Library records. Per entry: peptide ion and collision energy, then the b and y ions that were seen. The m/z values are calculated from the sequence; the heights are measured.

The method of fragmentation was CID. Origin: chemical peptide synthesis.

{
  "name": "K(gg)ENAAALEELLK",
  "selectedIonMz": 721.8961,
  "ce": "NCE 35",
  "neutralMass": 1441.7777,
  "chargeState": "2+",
  "ms2": [[260.197, 6, "y2"], [372.188, 26, "b2"], [373.281, 16, "y3"], [406.717, 2, "b7++"], [408.247, 2, "y7++"], [471.238, 4, "b8++"], [479.284, 3, "y9++"], [486.231, 23, "b3"], [502.324, 24, "y4"], [535.759, 4, "b9++"], [536.306, 3, "y10++"], [557.268, 17, "b4"], [592.301, 7, "b10++"], [600.827, 6, "y11++"], [628.305, 30, "b5"], [631.366, 35, "y5"], [648.843, 6, "b11++"], [699.342, 24, "b6"], [744.450, 40, "y6"], [812.426, 20, "b7"], [815.487, 64, "y7"], [886.524, 71, "y8"], [941.469, 14, "b8"], [957.562, 60, "y9"], [1070.511, 15, "b9"], [1071.604, 100, "y10"], [1183.595, 15, "b10"], [1200.647, 13, "y11"], [1296.679, 19, "b11"]]
}

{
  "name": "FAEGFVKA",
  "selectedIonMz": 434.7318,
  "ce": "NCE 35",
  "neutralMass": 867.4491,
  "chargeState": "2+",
  "ms2": [[218.150, 12, "y2"], [219.113, 52, "b2"], [261.158, 1, "y5++"], [317.218, 9, "y3"], [325.679, 5, "y6++"], [348.155, 19, "b3"], [361.198, 1, "y7++"], [390.208, 77, "b7++"], [405.177, 10, "b4"], [464.287, 4, "y4"], [521.308, 40, "y5"], [552.245, 5, "b5"], [650.351, 100, "y6"], [651.314, 61, "b6"], [721.388, 9, "y7"], [779.409, 11, "b7"]]
}

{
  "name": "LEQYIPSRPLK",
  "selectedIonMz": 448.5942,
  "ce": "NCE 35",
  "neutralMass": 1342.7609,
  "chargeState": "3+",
  "ms2": [[243.134, 15, "b2"], [349.221, 11, "y6++"], [371.193, 3, "b3"], [405.763, 5, "y7++"], [487.295, 9, "y8++"], [534.256, 3, "b4"], [542.793, 30, "b9++"], [551.324, 100, "y9++"], [599.335, 3, "b10++"], [615.846, 19, "y10++"], [697.436, 10, "y6"]]
}

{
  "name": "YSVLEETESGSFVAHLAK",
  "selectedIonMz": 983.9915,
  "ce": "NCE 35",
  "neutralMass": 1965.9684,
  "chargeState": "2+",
  "ms2": [[331.234, 6, "y3"], [350.171, 5, "b3"], [463.255, 6, "b4"], [468.293, 20, "y4"], [508.780, 2, "y10++"], [539.330, 20, "y5"], [573.301, 3, "y11++"], [592.298, 6, "b5"], [623.825, 8, "y12++"], [638.398, 15, "y6"], [688.346, 5, "y13++"], [721.340, 11, "b6"], [752.868, 17, "y14++"], [785.467, 17, "y7"], [809.410, 35, "y15++"], [818.878, 15, "b15++"], [822.388, 6, "b7"], [858.944, 23, "y16++"], [872.499, 23, "y8"], [875.420, 6, "b16++"], [902.460, 14, "y17++"], [910.939, 45, "b17++"], [929.520, 57, "y9"], [951.431, 100, "b8"], [1016.552, 74, "y10"], [1038.463, 12, "b9"], [1095.484, 8, "b10"], [1145.595, 54, "y11"], [1182.516, 3, "b11"], [1246.643, 66, "y12"], [1329.584, 3, "b12"], [1375.685, 52, "y13"], [1428.653, 8, "b13"], [1499.690, 8, "b14"], [1504.728, 31, "y14"], [1617.812, 6, "y15"], [1636.749, 14, "b15"], [1749.833, 11, "b16"], [1820.870, 9, "b17"]]
}

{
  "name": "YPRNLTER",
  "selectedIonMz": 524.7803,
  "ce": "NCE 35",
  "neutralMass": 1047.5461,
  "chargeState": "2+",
  "ms2": [[175.119, 46, "y1"], [261.123, 7, "b2"], [304.162, 5, "y2"], [373.203, 5, "b6++"], [394.722, 41, "y6++"], [405.209, 10, "y3"], [417.224, 12, "b3"], [443.249, 34, "y7++"], [518.293, 12, "y4"], [531.267, 5, "b4"], [632.336, 51, "y5"], [644.352, 10, "b5"], [745.399, 17, "b6"], [874.442, 100, "b7"]]
}

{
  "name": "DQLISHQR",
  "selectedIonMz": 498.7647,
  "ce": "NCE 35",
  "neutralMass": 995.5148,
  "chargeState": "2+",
  "ms2": [[175.119, 7, "y1"], [244.093, 40, "b2"], [264.138, 2, "y4++"], [303.178, 17, "y2"], [320.680, 2, "y5++"], [357.177, 33, "b3"], [377.222, 18, "y6++"], [411.709, 3, "b7++"], [440.236, 14, "y3"], [441.251, 24, "y7++"], [470.261, 100, "b4"], [527.268, 64, "y4"], [557.293, 3, "b5"], [640.353, 42, "y5"], [694.352, 7, "b6"], [753.437, 30, "y6"], [822.410, 8, "b7"]]
}

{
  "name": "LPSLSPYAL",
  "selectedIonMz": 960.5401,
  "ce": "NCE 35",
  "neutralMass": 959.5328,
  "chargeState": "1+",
  "ms2": [[298.176, 4, "b3"], [366.202, 4, "y3"], [411.260, 3, "b4"], [463.255, 82, "y4"], [498.292, 56, "b5"], [550.287, 35, "y5"], [595.345, 2, "b6"], [663.371, 7, "y6"], [750.403, 6, "y7"], [758.408, 28, "b7"], [829.445, 100, "b8"], [847.456, 42, "y8"]]
}